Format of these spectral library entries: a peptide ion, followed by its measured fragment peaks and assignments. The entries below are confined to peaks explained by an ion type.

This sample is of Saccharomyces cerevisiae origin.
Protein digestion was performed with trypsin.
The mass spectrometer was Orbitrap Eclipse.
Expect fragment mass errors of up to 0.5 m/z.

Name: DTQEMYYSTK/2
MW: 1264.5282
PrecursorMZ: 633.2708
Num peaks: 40
189.1 3 a2
217.1 6 b2
248.1 5 y2
327.1 13 b3-H2O
335.2 50 y3
345.1 7 b3
446.2 3 a4
456.1 10 b4-H2O
474.2 37 b4
475.1 8 b4 M+1
498.2 69 y4
499.2 17 y4 M+1
516.2 19 y8-H2O(2+)
525.2 91 y8(2+)
587.1 15 b5-H2O
605.2 42 b5
606.2 14 b5 M+1
624.2 59 precursor-H2O(2+)
661.3 82 y5
662.2 30 y5 M+1
750.2 15 b6-H2O
768.3 39 b6
769.2 18 b6 M+1
792.3 68 y6
793.3 34 y6 M+1
913.3 18 b7-H2O
921.4 100 y7
922.3 46 y7 M+1
931.3 49 b7
932.3 16 b7 M+1
1000.3 5 b8-H2O
1018.3 10 b8
1019.4 4 b8 M+1
1032.4 6 y8-NH3
1033.4 3 y8-NH3 M+1
1049.4 37 y8
1050.4 21 y8 M+1
1101.4 4 b9-H2O
1119.4 6 b9
1120.5 3 b9 M+1
Match probability: 99%